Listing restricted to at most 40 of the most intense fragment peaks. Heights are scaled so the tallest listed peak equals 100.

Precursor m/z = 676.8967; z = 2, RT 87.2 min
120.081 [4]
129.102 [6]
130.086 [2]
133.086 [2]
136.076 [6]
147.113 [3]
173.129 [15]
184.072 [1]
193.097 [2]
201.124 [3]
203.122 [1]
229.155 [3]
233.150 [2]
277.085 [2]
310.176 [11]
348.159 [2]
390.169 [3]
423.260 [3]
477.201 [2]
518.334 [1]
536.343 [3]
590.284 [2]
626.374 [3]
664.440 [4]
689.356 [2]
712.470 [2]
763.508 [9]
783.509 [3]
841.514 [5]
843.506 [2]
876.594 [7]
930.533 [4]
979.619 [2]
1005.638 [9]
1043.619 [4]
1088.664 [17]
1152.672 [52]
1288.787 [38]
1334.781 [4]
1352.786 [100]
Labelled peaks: 147.11: y(1) +K | 310.18: y(2) +Y | 423.26: y(3) +I | 536.34: y(4) +I | 664.44: y(5) +K | 763.51: y(6) +V | 876.59: y(7) +L | 1005.64: y(8) +E | 1152.67: y(9) +M[Oxidation] | 626.37: y(10)^2 +V | 201.12: b(2) +TV | 348.16: b(3) +M[Oxidation] | 477.20: b(4) +E | 590.28: b(5) +L | 689.36: b(6) +V | 930.53: b(8) +KI | 1043.62: b(9) +I | 129.10: y(1)-18 | 130.09: y(1)-17 | 518.33: y(4)-18 | 979.62: b(9)-64 | 173.13: a(2) | 1352.79: precursor | 277.09: int(M[Oxidation]E) | 390.17: int(M[Oxidation]EL) | 136.08: immonium Y
Top hit: TVM[Oxidation]ELVKIIYK
How sure: 99%
Monoisotopic mass: 1351.7785 Da
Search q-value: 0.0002
Protein match: Endoribonuclease LACTB2 (LACTB2, Q53H82)
Position in protein: 237-247
Organism: Homo sapiens

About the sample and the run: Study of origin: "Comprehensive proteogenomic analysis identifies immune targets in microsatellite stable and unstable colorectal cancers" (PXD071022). Material from Homo sapiens was analysed. Recorded for this sample: material: primary tumor tissue (colon); clinical group: colorectal adenocarcinoma; extract: HLA class I peptides (W6/32 immunoprecipitation). Enzyme field: none; sample not digested. For these measurements the instrument was Orbitrap Ascend.